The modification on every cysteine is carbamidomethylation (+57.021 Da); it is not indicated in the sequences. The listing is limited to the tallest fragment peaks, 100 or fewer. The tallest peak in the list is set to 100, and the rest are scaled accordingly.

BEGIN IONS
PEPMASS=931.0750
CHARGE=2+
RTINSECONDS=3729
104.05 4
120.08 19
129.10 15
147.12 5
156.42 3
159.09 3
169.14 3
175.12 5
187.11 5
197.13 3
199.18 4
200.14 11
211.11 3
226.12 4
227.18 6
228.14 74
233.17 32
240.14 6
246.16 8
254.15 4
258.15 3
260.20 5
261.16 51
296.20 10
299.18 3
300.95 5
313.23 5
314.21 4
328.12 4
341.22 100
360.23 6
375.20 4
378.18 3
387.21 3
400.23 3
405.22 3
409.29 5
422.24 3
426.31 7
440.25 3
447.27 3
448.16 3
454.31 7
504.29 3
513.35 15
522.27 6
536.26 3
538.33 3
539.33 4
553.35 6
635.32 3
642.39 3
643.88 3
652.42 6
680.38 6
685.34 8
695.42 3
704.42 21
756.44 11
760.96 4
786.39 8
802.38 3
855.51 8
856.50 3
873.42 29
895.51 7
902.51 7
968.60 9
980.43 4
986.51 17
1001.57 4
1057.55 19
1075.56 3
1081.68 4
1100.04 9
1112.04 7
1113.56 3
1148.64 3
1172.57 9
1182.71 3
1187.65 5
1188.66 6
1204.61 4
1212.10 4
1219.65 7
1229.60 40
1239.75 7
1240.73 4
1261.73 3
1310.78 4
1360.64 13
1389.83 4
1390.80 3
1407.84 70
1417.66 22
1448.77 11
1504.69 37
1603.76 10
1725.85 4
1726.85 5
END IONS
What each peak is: 147.12 -> y1+; 260.20 -> y2+; 513.35 -> y5+; 642.39 -> y6+; 756.44 -> y7+; 855.51 -> y8+; 968.60 -> y9+; 1081.68 -> y10+; 1182.71 -> y11+; 1239.75 -> y12+; 1310.78 -> y13+; 1407.84 -> y14+; 704.42 -> y14++; 760.96 -> y15++; 228.14 -> b2+; 341.22 -> b3+; 454.31 -> b4+; 129.10 -> y1-H2O+; 1389.83 -> y14-H2O+; 1390.80 -> y14-NH3+; 695.42 -> y14-H2O++; 211.11 -> b2-NH3+; 200.14 -> a2+; 313.23 -> a3+; 426.31 -> a4+; 226.12 -> int. PAG; 254.15 -> int. PGV; 440.25 -> int. PAGTL
Top candidate: LNLLPAGTLLVNEPGVIK (firm)
PTMs: none | Molecular formula: C86H149N21O24 | Calculated monoisotopic mass: 1860.1084 Da | Intensity explained: 42% | Taxon: Carnobacterium maltaromaticum | Neutral mass: 1860.135 Da | Order not shown by the fragments: L1-N2, P14-V16

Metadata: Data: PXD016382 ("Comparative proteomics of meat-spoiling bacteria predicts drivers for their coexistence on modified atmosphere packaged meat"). Sample details: material: bacterial cells; medium: meat simulation medium; time: exponential growth phase. Cleaved with trypsin. Instrument used: Q Exactive HF-X. Fragmentation used: HCD.